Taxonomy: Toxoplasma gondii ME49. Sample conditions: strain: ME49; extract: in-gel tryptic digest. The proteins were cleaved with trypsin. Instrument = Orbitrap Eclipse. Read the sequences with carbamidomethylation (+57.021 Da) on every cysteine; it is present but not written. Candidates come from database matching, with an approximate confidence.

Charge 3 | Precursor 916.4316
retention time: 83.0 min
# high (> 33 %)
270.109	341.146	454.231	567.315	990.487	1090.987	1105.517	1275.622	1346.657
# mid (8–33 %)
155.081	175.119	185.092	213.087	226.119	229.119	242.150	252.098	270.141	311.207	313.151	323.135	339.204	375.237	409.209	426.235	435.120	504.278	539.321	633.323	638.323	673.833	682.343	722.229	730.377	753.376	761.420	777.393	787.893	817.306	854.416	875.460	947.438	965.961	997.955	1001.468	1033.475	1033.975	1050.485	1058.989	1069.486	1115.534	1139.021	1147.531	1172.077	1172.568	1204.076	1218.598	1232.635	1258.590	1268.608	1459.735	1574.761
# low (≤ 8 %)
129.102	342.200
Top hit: DPGALLDATGM[Oxidation]DDLAGLDDNKEESIR
Confidence in the match: high, 99%
Close rivals: none found
Modified residues: oxidation on M11
Elemental formula: C112H183N31O47S
Share of listed intensity explained: 90%
Bonds covered: 21 of 25
Protein: Kinesin heavy chain, putative (TGME49_273560, A0A125YU28)
Residues: 8-33
Species: Toxoplasma gondii
Observed mass: 2746.273 Da
Residues the ladder does not order: D1-P2, G10-D12, S24-I25
Peak identities: int(PG) at 155.08; y1 at 175.12; a2 at 185.09; b2 at 213.09; int(PGA) at 226.12; int(LD) at 229.12; int(GAL) at 242.15; b3-H2O at 252.10; b3 at 270.11; a4 at 313.15; b4-H2O at 323.14; int(PGAL) at 339.20; b4 at 341.15; int(LLD) at 342.20; y3 at 375.24; a5 at 426.24; int(GM[Oxidation]DD) at 435.12; b5 at 454.23; y4 at 504.28; a6 at 539.32; b6 at 567.32; y5 at 633.32; y12^2+ at 673.83; b7 at 682.34; y13^2+ at 730.38; b8 at 753.38; y6 at 761.42; y14^2+ at 787.89; y7 at 875.46; y17^2+ at 947.44; y18-CH4SO^2+ at 965.96; y8 at 990.49; y18^2+ at 997.96; y19-CH4SO^2+ at 1001.47; y19^2+ at 1033.48; y19^2+ isotope at 1033.98; y20-CH4SO^2+ at 1058.99; y20^2+ at 1090.99; y9 at 1105.52; y21-CH4SO^2+ at 1115.53; y21-NH3^2+ at 1139.02; y21^2+ at 1147.53; y22-CH4SO^2+ at 1172.08; y22^2+ at 1204.08; y10 at 1218.60; y11-NH3 at 1258.59; y11 at 1275.62; y12 at 1346.66; y13 at 1459.74; y14 at 1574.76